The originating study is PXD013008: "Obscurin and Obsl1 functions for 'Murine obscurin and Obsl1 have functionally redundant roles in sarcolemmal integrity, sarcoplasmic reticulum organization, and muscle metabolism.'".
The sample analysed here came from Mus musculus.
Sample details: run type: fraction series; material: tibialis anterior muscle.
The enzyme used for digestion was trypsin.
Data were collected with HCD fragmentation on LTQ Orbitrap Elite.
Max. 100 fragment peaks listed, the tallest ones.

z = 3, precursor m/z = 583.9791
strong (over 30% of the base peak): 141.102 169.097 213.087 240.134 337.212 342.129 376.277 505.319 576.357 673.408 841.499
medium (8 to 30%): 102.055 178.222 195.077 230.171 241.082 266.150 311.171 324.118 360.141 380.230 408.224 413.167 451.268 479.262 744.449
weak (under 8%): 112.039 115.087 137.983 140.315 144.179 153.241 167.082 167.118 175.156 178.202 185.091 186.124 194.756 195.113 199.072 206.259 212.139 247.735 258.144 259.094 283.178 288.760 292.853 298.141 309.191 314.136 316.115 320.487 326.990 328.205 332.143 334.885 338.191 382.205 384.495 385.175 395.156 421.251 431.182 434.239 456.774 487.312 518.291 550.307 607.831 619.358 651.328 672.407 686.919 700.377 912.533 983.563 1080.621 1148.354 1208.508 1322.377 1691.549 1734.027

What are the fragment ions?
102.055  a1
141.102  int AP-CO
169.097  int AP
230.171  tag ion
240.134  int APA
241.082  b2-H2O
259.094  b2
266.150  int PAP
298.141  int PAE
311.171  int APAA
328.205  y4-H2O 2+
332.143  a3
337.212  y4 2+
342.129  b3-H2O
360.141  b3
376.277  y1
408.224  int PAAPA
413.167  b4-H2O
421.251  y6 2+
431.182  b4
456.774  y7 2+
479.262  int PAAPAA
487.312  y2-H2O
505.319  y2
576.357  y3
673.408  y4
744.449  y5
841.499  y6
912.533  y7
983.563  y8
1080.621  y9

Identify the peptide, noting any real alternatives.
[Acetyl]-SETAPAAPAAPAPAEK[TMT6plex] (0.99)